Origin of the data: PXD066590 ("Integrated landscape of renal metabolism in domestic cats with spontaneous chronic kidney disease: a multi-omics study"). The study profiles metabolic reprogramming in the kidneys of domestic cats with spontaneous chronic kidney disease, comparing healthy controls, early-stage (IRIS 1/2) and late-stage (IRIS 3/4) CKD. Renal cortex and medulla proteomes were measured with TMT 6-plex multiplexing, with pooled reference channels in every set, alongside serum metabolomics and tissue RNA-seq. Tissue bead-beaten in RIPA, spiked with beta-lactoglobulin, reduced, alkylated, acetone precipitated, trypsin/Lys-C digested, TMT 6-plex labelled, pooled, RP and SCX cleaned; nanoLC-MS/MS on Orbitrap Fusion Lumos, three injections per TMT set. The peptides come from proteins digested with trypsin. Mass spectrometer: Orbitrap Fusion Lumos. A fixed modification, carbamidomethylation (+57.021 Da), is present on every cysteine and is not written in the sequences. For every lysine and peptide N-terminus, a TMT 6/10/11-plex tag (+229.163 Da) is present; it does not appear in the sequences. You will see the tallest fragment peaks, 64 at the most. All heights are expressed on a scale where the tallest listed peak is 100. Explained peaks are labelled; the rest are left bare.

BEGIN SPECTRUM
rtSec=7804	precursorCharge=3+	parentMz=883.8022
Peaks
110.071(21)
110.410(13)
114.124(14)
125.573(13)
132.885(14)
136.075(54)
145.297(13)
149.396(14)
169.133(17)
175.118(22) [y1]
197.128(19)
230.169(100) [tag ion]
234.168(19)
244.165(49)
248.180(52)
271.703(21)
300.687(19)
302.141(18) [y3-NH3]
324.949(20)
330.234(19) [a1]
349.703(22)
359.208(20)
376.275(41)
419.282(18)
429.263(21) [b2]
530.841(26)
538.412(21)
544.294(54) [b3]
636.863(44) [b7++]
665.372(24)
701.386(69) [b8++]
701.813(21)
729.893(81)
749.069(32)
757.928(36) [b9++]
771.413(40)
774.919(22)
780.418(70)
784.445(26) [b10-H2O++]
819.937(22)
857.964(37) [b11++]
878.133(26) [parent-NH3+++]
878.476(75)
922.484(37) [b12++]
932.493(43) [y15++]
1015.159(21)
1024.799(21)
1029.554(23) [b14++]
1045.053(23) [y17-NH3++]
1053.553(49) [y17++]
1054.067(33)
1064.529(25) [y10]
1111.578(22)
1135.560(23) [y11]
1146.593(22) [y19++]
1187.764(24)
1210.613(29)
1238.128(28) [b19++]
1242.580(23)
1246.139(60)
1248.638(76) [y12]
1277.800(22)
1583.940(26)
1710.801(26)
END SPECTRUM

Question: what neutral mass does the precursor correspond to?
Taking the proton mass 1.00728 off the m/z and then multiplying by 3 gives 2648.385 Da.

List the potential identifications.
1. QADLEKEELAEELTSSVSGR (firm, 99%)

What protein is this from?
Myosin heavy chain 11 (MYH11, A0ABI7XLU1), residues 1712 to 1731.

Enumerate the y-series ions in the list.
y1, y10, y11, y12, y15, y17 and y19.